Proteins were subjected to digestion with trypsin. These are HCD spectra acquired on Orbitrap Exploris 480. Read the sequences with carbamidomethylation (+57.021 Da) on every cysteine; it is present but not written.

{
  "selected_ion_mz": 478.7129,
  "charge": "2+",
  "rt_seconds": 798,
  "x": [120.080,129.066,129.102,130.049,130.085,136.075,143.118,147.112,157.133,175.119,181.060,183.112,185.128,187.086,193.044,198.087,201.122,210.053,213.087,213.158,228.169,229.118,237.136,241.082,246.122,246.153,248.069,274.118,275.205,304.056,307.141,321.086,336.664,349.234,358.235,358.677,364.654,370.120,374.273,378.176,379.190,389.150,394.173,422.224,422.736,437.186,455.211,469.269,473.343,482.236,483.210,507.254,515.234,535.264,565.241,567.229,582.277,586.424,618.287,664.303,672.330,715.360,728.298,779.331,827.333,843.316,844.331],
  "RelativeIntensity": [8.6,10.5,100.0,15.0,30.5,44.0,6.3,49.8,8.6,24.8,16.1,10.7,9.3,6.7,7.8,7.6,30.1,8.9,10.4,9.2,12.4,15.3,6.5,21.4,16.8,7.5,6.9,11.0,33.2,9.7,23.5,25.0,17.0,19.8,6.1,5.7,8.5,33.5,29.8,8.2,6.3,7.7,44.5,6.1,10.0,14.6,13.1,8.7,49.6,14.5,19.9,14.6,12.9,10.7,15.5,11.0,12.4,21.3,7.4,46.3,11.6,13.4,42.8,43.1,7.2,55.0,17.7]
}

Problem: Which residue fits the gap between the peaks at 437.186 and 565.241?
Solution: Observed difference: 128.055. Matching residue: glutamine (Q). Residue mass: 128.059.

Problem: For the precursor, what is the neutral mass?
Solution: Taking the proton mass 1.00728 off the m/z and then multiplying by 2 gives 955.411 Da.

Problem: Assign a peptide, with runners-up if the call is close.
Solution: IDYQM[+15.9949]DR, 0.95

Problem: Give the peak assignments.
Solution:
136.075 → imm. Y
175.119 → y1
201.122 → a2
229.118 → b2
274.118 → y4-18(2+)
364.654 → y5(2+)
437.186 → y3
565.241 → y4
664.303 → y5-64
728.298 → y5
779.331 → y6-64
843.316 → y6

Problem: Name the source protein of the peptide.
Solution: Dolichyl-diphosphooligosaccharide--protein glycosyltransferase subunit 1 (ribo-1, Q9GZH4), residues 246 to 252.

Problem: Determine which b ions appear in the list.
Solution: b2.